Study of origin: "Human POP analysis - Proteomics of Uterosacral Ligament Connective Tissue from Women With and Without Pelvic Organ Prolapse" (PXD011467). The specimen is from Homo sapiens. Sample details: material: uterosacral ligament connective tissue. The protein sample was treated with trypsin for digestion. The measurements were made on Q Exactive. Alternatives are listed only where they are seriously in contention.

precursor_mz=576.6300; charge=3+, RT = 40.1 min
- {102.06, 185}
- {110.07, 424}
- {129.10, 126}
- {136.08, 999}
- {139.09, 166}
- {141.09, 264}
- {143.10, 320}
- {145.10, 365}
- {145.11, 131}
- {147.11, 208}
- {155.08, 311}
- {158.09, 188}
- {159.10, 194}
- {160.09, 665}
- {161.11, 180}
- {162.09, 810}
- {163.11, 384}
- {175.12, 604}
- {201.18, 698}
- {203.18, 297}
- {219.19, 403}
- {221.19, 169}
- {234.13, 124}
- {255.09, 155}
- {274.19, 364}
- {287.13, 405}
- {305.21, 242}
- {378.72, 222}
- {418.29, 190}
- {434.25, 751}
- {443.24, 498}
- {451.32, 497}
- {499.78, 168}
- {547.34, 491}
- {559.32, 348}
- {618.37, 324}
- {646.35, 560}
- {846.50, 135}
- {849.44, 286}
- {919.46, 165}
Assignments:
ion	m/z
y1	175.12
y2	274.19
y5	559.32
y6	646.35
b1	434.25
b2	547.34
b3	618.37
b6	919.46
y1-NH3	158.09
imm. E	102.06
imm. Y	136.08
Top candidate: [iTRAQ8plex]-ELAEDGYSGVEVR
Match confidence: near certain
Calculated monoisotopic mass: 1726.8680 Da
Error: +0.1 ppm
Explained intensity: 36%
Bonds covered: 8 of 12
Order taken from the database: E4-G6, G9-E11